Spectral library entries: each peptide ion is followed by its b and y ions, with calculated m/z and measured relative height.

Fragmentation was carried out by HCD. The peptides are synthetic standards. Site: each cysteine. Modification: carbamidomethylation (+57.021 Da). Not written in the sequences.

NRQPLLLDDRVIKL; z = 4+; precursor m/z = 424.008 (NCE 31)
399.210	100 b3+
486.298	17 y8++
858.504	17 y7+
271.151	15 b2+
260.197	12 y2+
609.347	12 b5+
542.840	11 y9++
971.588	9 y8+
200.109	7 b3++
372.242	6 y6++
429.756	6 y7++
743.477	5 y6+
248.635	4 b4++
132.102	3 y1+
628.450	2 y5+
722.431	2 b6+
305.177	1 b5++
496.263	1 b4+

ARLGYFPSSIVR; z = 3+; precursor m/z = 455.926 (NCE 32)
561.314	100 b5+
658.388	63 y6+
708.383	35 b6+
474.303	22 y4+
329.698	19 y6++
175.119	10 y1+
398.251	9 b4+
387.271	5 y3+
274.187	4 y2+
228.146	3 b2+

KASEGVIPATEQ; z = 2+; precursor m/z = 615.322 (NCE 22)
685.388	100 b7+
545.257	93 y5+
147.076	32 y1+
1083.568	30 b11+
572.304	19 b6+
954.525	18 b10+
658.341	15 y6+
276.119	11 y2+
853.478	11 b9+
377.167	7 y3+
542.288	4 b11++

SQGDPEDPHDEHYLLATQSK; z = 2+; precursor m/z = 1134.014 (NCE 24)
940.445	100 y16++
729.269	52 b7+
1538.760	43 y13+
534.288	12 y5+
769.884	12 y13++
463.251	8 y4+
1026.469	8 y18++
1078.407	8 b10+
1189.621	7 y10+
388.146	6 b4+
614.242	5 b6+
647.372	5 y6+
1017.445	5 b18++
1060.579	5 y9+
1060.961	5 b19++
216.098	4 b2+
760.456	4 y7+
827.397	4 y14++
923.520	4 y8+
1733.740	4 b15+
362.203	3 y3+
953.416	3 b17++
997.958	3 y17++
1207.450	3 b11+
1304.648	3 y11+
1620.656	3 b14+
1653.787	3 y14+
1804.777	3 b16+
234.145	2 y2+
902.892	2 b16++
963.380	2 b9+
1344.509	2 b12+
1507.572	2 b13+
1879.882	2 y16+
1905.825	2 b17+
867.374	1 b15++

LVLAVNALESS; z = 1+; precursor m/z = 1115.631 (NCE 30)
397.281	100 b4+
681.429	64 b7+
326.244	57 b3+
213.160	40 b2+
496.349	23 b5+
610.392	14 b6+
794.513	7 b8+
435.209	4 y4+
923.556	4 b9+
322.124	3 y3+
620.289	3 y6+
106.050	2 y1+
506.246	2 y5+

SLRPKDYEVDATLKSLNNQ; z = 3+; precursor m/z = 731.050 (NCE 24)
147.076	100 y1+
1023.037	88 b18++
602.304	83 b10++
544.790	79 b9++
966.015	67 b17++
688.346	62 b12++
744.888	50 b13++
637.822	46 b11++
495.256	42 b8++
357.224	33 b3+
917.505	33 y8+
703.373	29 y6+
1103.569	29 y10+
816.457	25 y7+
852.452	25 b15++
908.994	25 b16++
989.505	21 b8+
261.119	17 y2+
697.399	17 b6+
808.936	17 b14++
988.542	17 y9+
201.123	12 b2+
375.162	12 y3+
582.372	12 b5+
430.735	8 b7++
860.462	8 b7+
1202.638	8 y11+
666.344	4 y12++

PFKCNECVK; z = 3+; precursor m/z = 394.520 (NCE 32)
809.328	100 y6+
147.113	53 y1+
469.215	49 y7++
406.212	42 y3+
542.749	30 y8++
535.254	26 y4+
649.297	25 y5+
246.181	22 y2+
533.254	19 b4+
245.128	16 b2+
388.673	9 b6++
373.223	8 b3+
937.423	8 y7+
468.689	5 b7++
776.340	5 b6+
324.152	3 b5++
267.131	2 b4++
405.168	2 y6++
647.297	2 b5+
936.370	2 b7+
187.115	1 b3++

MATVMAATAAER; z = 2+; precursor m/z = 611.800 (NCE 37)
820.398	100 y8+
689.358	62 y7+
618.321	37 y6+
919.467	31 y9+
203.085	30 b2+
175.119	25 y1+
304.133	23 b3+
1020.514	18 y10+
547.283	15 y5+
1091.551	9 y11+
446.236	8 y4+
375.199	6 y3+
304.162	4 y2+

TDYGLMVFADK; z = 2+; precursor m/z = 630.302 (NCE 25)
880.460	100 y8+
1043.523	94 y9+
217.082	88 b2+
710.354	81 y6+
522.265	47 y9++
480.245	40 y4+
579.314	34 y5+
823.438	31 y7+
437.167	18 b4+
550.251	18 b5+
333.177	16 y3+
380.145	16 b3+
262.140	11 y2+
1158.550	10 y10+
681.291	7 b6+
147.113	5 y1+
780.360	5 b7+
412.223	2 y7++

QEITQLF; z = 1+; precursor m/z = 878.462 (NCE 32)
371.193	100 b3+
472.240	97 b4+
258.108	71 b2+
166.086	63 y1+
600.299	53 b5+
713.383	30 b6+
279.170	19 y2+
407.229	15 y3+

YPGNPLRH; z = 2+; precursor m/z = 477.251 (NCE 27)
395.720	100 y7++
693.379	32 y6+
522.315	30 y4+
156.077	12 y1+
790.432	12 y7+
432.188	10 b4+
636.358	8 y5+
261.123	7 b2+
798.426	7 b7+
347.193	4 y6++
318.145	3 b3+
261.661	2 y4++
312.178	2 y2+
318.682	2 y5++
399.716	2 b7++
425.262	1 y3+

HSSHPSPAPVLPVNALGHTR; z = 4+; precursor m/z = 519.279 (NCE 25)
555.788	100 b11++
499.246	81 b10++
637.372	66 y12++
317.141	60 b6++
721.417	53 y14++
482.770	51 y9++
964.532	47 y9+
470.247	45 y4+
768.411	45 y7+
481.281	40 y14+++
401.186	38 b8++
449.189	36 b4+
425.251	30 y12+++
542.642	23 y16+++
497.928	21 b15+++
633.274	21 b6+
583.331	19 y5+
539.312	15 y10++
654.368	15 y6+
449.712	13 b9++
746.389	13 b15++
384.709	11 y7++
653.849	11 b13++
710.870	11 b14++
801.364	11 b8+
474.249	9 b14+++
867.480	9 y8+
403.212	6 b12+++
413.226	6 y3+
672.891	6 y13++
370.861	4 b11+++
292.169	2 y5++
327.688	2 y6++
997.485	2 b10+
1110.569	2 b11+